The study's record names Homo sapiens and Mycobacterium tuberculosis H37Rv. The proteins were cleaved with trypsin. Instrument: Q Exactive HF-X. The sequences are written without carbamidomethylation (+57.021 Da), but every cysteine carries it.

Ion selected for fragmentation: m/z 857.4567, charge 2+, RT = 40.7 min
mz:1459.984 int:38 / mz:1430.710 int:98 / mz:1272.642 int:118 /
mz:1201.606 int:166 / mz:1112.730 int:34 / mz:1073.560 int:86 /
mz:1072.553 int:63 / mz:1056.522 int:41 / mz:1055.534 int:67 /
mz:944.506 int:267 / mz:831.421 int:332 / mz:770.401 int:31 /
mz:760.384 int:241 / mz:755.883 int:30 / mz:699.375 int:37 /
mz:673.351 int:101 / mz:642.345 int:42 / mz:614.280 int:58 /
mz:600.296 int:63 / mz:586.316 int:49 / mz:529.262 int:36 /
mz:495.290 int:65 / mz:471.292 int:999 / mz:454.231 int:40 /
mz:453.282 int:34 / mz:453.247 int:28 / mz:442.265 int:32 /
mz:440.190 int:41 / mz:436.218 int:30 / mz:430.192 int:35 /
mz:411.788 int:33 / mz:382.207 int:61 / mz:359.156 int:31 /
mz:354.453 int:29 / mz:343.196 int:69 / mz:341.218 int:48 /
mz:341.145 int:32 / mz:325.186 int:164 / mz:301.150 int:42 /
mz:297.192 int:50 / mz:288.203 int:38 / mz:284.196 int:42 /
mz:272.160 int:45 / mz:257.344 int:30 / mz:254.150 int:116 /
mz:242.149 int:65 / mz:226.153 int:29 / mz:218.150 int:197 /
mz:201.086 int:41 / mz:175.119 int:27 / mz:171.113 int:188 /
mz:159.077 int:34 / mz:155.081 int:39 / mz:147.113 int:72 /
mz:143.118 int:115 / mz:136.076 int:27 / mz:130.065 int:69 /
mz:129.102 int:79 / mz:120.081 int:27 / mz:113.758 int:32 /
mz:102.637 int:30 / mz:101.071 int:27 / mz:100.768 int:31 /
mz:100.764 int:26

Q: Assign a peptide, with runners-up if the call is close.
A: AVIGTAEQLASSDPGVAK
Probability correct: 99%
Close rivals: nothing close

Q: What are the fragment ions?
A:
- y1, 147.113
- y2, 218.150
- y5, 471.292
- y6, 586.316
- y7, 673.351
- y8, 760.384
- y9, 831.421
- y10, 944.506
- y11, 1072.553
- y12, 1201.606
- y13, 1272.642
- y15, 1430.710
- b2, 171.113
- b3, 284.196
- b4, 341.218
- b5, 442.265
- b7, 642.345
- b8, 770.401
- y1-H2O, 129.102
- y11-NH3, 1055.534
- b6-H2O, 495.290
- a2, 143.118
- int. PG, 155.081
- int. GT, 159.077
- int. AE, 201.086
- int. QL, 242.149
- int. PGV, 254.150
- int. IGT, 272.160
- int. PGVA, 325.186
- int. IGTA, 343.196
- int. GTAE, 359.156
- int. TAEQ, 430.192
- imm. Q, 101.071

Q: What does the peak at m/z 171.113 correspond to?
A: The ion at m/z 171.113 is b2, corresponding to the first 2 residues (AV), charge 1+.

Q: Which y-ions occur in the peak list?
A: y1, y2, y5, y6, y7, y8, y9, y10, y11, y12, y13 and y15.

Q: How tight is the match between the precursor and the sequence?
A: Calculated m/z: 857.4545; error: +2.5 ppm.

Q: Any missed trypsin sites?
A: Zero missed sites.